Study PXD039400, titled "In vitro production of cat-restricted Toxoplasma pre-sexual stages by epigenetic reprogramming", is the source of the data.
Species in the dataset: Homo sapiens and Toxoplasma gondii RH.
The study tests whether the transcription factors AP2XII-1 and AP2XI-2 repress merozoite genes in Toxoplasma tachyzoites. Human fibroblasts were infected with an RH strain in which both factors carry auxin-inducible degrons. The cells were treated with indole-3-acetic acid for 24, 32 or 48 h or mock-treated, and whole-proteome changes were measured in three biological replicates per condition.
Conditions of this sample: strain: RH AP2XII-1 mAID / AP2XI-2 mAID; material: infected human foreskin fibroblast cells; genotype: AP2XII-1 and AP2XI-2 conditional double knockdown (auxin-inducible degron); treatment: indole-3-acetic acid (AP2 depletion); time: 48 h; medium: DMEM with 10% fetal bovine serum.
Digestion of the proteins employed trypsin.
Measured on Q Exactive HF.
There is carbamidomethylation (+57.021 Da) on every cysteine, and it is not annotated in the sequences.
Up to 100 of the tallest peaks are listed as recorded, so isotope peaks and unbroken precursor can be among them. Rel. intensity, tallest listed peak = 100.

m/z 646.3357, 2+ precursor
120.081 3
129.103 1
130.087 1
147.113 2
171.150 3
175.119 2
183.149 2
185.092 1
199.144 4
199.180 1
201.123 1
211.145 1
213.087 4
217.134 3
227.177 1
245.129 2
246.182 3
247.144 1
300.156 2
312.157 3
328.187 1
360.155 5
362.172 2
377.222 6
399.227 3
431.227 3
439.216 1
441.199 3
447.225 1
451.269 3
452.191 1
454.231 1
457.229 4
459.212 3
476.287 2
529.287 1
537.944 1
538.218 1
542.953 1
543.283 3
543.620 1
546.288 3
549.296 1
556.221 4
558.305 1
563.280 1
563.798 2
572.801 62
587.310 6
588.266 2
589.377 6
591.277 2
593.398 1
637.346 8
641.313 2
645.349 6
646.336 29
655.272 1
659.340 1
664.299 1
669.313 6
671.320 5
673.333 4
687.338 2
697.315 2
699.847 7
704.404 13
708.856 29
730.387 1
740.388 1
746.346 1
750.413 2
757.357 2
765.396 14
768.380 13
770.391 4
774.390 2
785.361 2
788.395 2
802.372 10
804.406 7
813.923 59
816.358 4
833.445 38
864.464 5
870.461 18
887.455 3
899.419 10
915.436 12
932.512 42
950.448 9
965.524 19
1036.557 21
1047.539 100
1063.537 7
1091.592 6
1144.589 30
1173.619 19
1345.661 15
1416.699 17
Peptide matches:
  FPDVEDLVMVK - very strong
Molecular formula: C59H94N12O18S
Theoretical neutral mass: 1290.6530 Da
Matched intensity: 49%
Cleavages seen: 10 of 10
Protein: Eukaryotic translation initiation factor 2 subunit 1 (BN1205_097260, B9PII8)
Protein positions: 32-42
Residues whose order the peaks leave open: none
Ion assignments:
mz,ion
147.113,y1
246.182,y2
377.222,y3
476.287,y4
589.377,y5
704.404,y6
833.445,y7
932.512,y8
1047.539,y9
1144.589,y10
572.801,y10++
245.129,b2
360.155,b3
588.266,b5
915.436,b8
129.103,y1-H2O
130.087,y1-NH3
563.798,y10-H2O++
217.134,a2
887.455,a8
646.336,prec++
185.092,internal PD-CO
213.087,internal PD
312.157,internal PDV
328.187,internal DLV
441.199,internal PDVE
457.229,internal VEDL
669.313,internal PDVEDL
120.081,F immonium